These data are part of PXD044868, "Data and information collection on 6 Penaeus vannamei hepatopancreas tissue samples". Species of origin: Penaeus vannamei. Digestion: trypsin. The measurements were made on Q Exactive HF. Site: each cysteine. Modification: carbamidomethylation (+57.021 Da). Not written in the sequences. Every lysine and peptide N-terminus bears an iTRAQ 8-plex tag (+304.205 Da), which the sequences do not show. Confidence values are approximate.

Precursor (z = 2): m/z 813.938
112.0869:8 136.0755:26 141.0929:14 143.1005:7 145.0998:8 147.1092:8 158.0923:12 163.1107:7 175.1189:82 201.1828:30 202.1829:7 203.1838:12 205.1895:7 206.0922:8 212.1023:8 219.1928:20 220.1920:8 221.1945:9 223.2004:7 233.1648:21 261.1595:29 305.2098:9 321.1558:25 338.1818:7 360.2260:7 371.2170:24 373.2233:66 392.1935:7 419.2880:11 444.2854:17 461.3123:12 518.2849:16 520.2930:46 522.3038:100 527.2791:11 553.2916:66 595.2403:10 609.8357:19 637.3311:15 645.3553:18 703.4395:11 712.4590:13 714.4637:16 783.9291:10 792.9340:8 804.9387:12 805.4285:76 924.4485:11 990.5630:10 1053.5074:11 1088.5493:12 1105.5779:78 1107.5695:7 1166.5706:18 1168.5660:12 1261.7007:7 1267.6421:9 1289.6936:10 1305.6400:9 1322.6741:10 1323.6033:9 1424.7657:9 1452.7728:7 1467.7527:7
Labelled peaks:
m/z 175.1189: y1
m/z 338.1818: y2
m/z 522.3038: y4
m/z 637.3311: y5
m/z 924.4485: y8
m/z 1166.5706: y10
m/z 461.3123: b1
m/z 703.4395: b3
m/z 990.5630: b6
m/z 1105.5779: b7
m/z 553.2916: b7++
m/z 609.8357: b8++
m/z 1289.6936: b9
m/z 645.3553: b9++
m/z 1452.7728: b10
m/z 158.0923: y1-NH3
m/z 321.1558: y2-NH3
m/z 392.1935: y3-NH3
m/z 1088.5493: b7-NH3
m/z 1261.7007: a9
m/z 1424.7657: a10
m/z 804.9387: parent-H2O++
m/z 805.4285: parent-NH3++
m/z 112.0869: immonium R-NH3
m/z 136.0755: immonium Y
Potential peptides: {"RIEASEDIAYR": 0.99}
Elemental formula: C63[13C]7H115N20[15N]O23
Explained intensity: 55%
Bond coverage: 7 of 10
Precursor neutral mass: 1625.861 Da